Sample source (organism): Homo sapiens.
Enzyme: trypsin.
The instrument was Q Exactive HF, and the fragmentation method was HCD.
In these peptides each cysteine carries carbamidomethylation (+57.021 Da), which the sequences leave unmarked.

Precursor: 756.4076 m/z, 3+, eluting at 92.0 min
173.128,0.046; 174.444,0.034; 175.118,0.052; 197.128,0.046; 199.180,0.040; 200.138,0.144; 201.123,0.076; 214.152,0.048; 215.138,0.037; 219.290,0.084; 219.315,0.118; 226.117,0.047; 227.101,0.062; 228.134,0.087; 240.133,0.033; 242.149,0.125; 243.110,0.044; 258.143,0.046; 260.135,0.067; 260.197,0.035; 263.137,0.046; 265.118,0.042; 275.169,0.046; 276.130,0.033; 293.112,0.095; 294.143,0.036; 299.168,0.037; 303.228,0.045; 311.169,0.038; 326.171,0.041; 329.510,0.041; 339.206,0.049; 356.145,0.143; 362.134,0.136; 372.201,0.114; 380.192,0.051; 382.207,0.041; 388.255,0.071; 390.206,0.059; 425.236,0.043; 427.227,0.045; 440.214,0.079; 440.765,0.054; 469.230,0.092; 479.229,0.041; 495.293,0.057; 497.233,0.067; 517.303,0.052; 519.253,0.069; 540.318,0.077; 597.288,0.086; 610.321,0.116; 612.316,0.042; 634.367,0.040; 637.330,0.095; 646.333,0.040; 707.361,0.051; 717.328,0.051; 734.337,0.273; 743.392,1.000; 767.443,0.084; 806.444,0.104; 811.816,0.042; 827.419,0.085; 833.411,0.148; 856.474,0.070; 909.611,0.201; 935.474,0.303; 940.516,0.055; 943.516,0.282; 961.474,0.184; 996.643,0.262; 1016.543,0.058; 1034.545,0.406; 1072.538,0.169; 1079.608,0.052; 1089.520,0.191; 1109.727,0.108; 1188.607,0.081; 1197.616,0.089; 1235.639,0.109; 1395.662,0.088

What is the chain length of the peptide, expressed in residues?
Length: 20 residues.

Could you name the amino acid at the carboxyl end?
R (arginine).

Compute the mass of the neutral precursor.
2266.201 Da; that is (m/z − 1.00728) times 3.

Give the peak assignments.
175.118 is y1; 390.206 is y3; 519.253 is y4; 734.337 is y6; 833.411 is y7; 961.474 is y8; 1089.520 is y9; 1188.607 is y10; 242.149 is b2; 767.443 is b7; 1079.608 is b10; 372.201 is y3-18; 717.328 is y6-17; 637.330 is b6-17; 214.152 is a2; 299.168 is int NAI; 427.227 is int QNAI

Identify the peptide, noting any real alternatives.
QIVQNAILQAVQQVSQESQR
Reliability: fairly confident, 95%
Apparently also in the isolation window: LGPGGLDPVEVYESLPEELQK [z=3] - 275.169 is y2; 382.207 is b5; 388.255 is y3; 495.293 is b6; 610.321 is b7; 743.392 is y6; 806.444 is b9; 856.474 is y7; 1034.545 is b11; 1197.616 is b12